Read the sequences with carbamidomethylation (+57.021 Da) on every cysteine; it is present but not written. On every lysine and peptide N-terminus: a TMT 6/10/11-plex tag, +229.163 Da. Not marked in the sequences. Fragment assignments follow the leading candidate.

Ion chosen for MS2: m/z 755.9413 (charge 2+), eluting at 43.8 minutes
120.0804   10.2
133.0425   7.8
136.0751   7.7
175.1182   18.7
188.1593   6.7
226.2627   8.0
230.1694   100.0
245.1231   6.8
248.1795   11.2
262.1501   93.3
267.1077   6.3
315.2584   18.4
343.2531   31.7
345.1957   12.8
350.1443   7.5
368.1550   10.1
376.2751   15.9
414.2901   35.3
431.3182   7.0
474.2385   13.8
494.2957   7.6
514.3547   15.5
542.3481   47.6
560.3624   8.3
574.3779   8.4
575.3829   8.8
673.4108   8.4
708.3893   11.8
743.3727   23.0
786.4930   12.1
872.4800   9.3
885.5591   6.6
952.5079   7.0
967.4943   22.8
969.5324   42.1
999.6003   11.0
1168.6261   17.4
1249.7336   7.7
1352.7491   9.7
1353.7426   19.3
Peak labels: {"175.1182": "y1 +R", "262.1501": "y2 +S", "872.4800": "y8", "969.5324": "y9 +P", "1168.6261": "y11 +AQ", "343.2531": "b1 +L", "414.2901": "b2 +A", "542.3481": "b3 +Q", "1249.7336": "b10", "245.1231": "y2-NH3", "952.5079": "y9-NH3", "315.2584": "a1", "514.3547": "a3", "494.2957": "internal PPSLV", "230.1694": "cleaved tag"}
Assignment: LAQPPSLVVDSR
Probability correct: 0.99
Next best: n/a
Matched intensity: 62%
Organism: Homo sapiens
Residues whose order the peaks leave open: P5-D10

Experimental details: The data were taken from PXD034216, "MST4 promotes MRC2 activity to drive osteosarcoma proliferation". Sample from Homo sapiens. The peptides result from digestion with trypsin. Fragmentation was carried out by HCD, with Orbitrap Fusion as the instrument.